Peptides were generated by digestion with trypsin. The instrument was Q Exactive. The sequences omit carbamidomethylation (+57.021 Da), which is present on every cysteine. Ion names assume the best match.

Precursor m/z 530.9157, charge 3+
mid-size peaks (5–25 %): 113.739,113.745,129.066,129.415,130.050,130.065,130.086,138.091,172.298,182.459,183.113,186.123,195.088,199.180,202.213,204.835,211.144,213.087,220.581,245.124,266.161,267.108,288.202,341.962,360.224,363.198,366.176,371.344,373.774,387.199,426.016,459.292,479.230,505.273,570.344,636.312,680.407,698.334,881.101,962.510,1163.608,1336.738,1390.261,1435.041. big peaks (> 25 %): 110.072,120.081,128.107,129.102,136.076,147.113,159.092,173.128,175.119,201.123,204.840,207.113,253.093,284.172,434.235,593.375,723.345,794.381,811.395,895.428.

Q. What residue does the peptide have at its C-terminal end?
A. R (arginine).

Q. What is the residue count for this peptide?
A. Number of residues: 15.

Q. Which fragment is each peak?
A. y1 175.119, y3 363.198, y4 434.235, y5 505.273, y6 636.312, y7 723.345, y8 794.381, y9 895.428, b2 201.123, b3 387.199, y2-NH3 245.124, b2-H2O 183.113, a2 173.128, imm(H) 110.072, imm(W) 159.092

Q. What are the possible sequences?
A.
- VTWDGHTASMAATSR [0.99]

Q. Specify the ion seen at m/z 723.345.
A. That's y7 at m/z 723.345, in other words the last 7 residues (SMAATSR), charge 1+.

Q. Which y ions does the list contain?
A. y1, y3, y4, y5, y6, y7, y8 and y9.

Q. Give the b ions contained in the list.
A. b2 and b3.